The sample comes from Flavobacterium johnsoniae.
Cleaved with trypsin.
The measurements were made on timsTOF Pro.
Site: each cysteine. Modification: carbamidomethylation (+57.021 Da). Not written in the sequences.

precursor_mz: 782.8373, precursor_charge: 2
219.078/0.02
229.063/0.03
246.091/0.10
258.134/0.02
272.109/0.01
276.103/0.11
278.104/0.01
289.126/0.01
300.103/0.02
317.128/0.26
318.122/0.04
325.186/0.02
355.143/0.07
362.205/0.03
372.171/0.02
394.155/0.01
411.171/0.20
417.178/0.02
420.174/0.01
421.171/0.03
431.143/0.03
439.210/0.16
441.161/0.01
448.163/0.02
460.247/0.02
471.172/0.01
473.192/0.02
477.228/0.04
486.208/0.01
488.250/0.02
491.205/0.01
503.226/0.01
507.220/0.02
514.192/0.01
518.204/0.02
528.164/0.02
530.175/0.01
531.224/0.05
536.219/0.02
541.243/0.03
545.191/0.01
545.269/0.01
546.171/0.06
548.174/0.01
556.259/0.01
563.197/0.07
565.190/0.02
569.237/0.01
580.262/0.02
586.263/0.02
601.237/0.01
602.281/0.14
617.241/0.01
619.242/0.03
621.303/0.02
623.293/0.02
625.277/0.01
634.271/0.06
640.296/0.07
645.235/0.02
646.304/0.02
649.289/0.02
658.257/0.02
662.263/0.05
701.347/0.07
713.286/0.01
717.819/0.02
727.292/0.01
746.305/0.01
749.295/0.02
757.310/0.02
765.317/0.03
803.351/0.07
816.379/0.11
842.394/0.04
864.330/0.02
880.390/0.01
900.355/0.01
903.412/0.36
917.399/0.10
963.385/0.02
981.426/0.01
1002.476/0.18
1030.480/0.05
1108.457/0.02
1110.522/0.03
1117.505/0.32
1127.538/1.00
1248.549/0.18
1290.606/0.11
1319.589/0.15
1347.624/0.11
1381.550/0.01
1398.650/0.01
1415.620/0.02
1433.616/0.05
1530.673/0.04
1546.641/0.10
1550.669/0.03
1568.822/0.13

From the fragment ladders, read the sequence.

Neutral precursor mass: 1563.660 Da, from m/z 782.8373 at charge 2+.

y ladder as read from the C-terminus, with water plus a proton (19.018) as the base:
y ion 439.210: +420.192 = a gap, left open
y ion 602.281: +163.071 = Y
y ion 701.347: +99.066 = V
y ion 816.379: +115.032 = D
y ion 903.412: +87.033 = S
y ion 1002.476: +99.064 = V
y ion 1117.505: +115.029 = D
y ion 1248.549: +131.044 = M
y ion 1319.589: +71.040 = A
y ion 1433.616: +114.027 = N
Last y -> MH+ (whole peptide): 131.05 = M

With a proton (1.007) as the starting point, the b ladder from the N-terminus reads:
b2 246.091: +245.084 = tentatively M + N, order unknown
b3 317.128: +71.037 = A
b4 448.163: +131.035 = M
b5 563.197: +115.034 = D
b6 662.263: +99.066 = V
b7 749.295: +87.032 = S
b8 864.330: +115.035 = D
b9 963.385: +99.055 = V

Putting the steps together: MNAMDVSDVY[420.192 Da]. This is not a full sequence.

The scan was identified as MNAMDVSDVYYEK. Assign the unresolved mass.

YEK accounts for the 420.192 gap (calc. 420.201).
Calculated mass 1563.659 Da; observed 1563.660 Da.

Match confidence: almost certain
Interpreted peaks: 229.063 b2-NH3, 246.091 b2, 300.103 b3-NH3, 317.128 b3, 417.178 internal AMDV, 420.174 a4, 431.143 b4-NH3, 439.210 y3, 448.163 b4, 545.191 b5-H2O, 546.171 b5-NH3, 563.197 b5, 602.281 y4, 634.271 a6, 645.235 b6-NH3, 662.263 b6, 701.347 y5, 749.295 b7, 816.379 y6, 864.330 b8, 903.412 y7, 963.385 b9, 1002.476 y8, 1108.457 b10-H2O, 1117.505 y9, 1248.549 y10, 1319.589 y11, 1415.620 y12-H2O, 1433.616 y12
Probable co-eluting peptide: SMGYPLNYYDNTK/2 at m/z 783.35, with 219.078 b2, 276.103 b3, 362.205 y3, 477.228 y4, 536.219 b5, 640.296 y5, 803.351 y6, 917.399 y7, 1030.480 y8, 1127.538 y9, 1290.606 y10, 1347.624 y11